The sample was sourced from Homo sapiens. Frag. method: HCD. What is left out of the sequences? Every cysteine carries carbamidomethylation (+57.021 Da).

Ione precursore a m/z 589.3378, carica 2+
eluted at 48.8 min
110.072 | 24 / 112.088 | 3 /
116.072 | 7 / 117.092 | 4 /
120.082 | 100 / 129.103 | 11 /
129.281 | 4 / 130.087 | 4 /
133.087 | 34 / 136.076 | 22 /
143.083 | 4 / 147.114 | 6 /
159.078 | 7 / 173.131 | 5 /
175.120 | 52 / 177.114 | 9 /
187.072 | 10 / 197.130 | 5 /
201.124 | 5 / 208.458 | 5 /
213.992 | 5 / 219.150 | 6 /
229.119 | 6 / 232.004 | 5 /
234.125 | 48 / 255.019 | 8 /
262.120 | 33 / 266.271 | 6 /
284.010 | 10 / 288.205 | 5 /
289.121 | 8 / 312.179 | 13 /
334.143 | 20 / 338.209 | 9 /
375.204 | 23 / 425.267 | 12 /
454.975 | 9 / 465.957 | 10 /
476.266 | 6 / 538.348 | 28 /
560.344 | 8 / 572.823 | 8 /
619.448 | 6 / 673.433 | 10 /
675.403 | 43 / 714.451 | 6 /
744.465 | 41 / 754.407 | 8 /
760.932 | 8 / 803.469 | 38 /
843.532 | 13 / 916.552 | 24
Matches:
- NFLQHLLHR (99%)
PTMs: none
Molecular formula: C54H84N18O12
Calculated monoisotopic mass: 1176.6516 Da
Explained intensity: 56%
Protein: E3 ubiquitin-protein ligase RNF166 (RNF166, Q96A37)
Position in protein: 199-207
Matched peaks:
H immonium: 110.07
R-NH3 immonium: 112.09
F immonium: 120.08
y(1): 175.12
a(2): 234.13
b(2): 262.12
y(2): 312.18
y(5)^2+: 338.21
b(3): 375.20
y(3): 425.27
y(4): 538.35
y(5): 675.40
y(6): 803.47
y(7): 916.55